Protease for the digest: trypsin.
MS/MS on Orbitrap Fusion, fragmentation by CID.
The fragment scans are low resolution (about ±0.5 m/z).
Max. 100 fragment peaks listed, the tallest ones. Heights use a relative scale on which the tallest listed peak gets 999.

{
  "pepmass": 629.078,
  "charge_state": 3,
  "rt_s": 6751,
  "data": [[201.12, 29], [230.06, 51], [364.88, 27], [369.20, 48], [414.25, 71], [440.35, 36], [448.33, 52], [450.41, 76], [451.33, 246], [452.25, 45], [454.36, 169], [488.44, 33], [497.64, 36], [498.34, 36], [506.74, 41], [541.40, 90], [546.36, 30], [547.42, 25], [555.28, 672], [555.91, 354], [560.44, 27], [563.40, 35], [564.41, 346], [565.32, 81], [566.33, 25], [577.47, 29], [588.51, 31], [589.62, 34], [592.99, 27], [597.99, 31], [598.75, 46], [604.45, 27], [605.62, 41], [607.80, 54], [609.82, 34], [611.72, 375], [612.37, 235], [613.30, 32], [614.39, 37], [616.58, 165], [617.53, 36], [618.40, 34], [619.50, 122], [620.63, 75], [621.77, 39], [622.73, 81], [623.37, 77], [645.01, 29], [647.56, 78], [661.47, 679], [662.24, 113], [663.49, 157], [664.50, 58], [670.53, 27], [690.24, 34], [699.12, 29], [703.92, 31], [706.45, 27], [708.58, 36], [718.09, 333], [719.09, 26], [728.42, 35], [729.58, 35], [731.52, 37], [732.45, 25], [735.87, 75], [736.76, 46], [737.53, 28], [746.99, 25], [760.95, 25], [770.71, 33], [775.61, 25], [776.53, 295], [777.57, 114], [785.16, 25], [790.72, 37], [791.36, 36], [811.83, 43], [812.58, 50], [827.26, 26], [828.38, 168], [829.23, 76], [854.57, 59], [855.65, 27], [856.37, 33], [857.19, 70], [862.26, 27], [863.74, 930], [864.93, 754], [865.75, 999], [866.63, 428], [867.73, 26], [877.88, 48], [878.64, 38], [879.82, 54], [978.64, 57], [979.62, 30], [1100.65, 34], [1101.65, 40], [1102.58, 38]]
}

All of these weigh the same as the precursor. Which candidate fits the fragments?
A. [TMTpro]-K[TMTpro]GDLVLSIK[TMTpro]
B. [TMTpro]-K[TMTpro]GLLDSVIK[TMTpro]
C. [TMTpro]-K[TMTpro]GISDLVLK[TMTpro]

C

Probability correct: 0.99
Peaks accounted for:
m/z 451.33: y_1
m/z 564.41: y_2
m/z 663.49: y_3
m/z 776.53: y_4
m/z 978.64: y_6
m/z 454.36: b_3 2+
m/z 555.28: b_5 2+
m/z 611.72: b_6 2+
m/z 661.47: b_7 2+
m/z 718.09: b_8 2+
m/z 452.25: y_1 13C
m/z 565.32: y_2 13C
m/z 664.50: y_3 13C
m/z 777.57: y_4 13C
m/z 979.62: y_6 13C